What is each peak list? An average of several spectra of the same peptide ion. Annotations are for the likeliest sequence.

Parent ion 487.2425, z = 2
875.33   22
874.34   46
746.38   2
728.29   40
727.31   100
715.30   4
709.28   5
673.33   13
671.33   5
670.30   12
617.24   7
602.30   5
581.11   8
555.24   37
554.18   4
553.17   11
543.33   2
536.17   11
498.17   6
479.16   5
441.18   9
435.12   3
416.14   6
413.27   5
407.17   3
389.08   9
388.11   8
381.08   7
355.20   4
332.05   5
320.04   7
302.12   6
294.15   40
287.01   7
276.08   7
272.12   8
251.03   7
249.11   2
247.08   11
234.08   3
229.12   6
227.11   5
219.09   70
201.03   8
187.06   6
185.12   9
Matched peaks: a2+ (219.09), b2-H2O+ (229.12), b2+ (247.08), y2+ (294.15), y3+ (441.18), y4+ (498.17), y5+ (555.24), y6+ (670.30), y6+ isotope (671.33), y7-H2O+ (709.28), y7+ (727.31), y7+ isotope (728.29), y8+ (874.34), y8+ isotope (875.33)
Likeliest peptide: VFGDGGFFK (almost certain, 99%)
Molecular formula: C48H64N10O12
Calculated monoisotopic mass: 972.4705 Da
Bonds covered: 7 of 8
Stretches of unproven order: F8-K9

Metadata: Species of origin: Zea mays. Fragmentation method: HCD. MS2 resolution: low (0.5 m/z tolerance).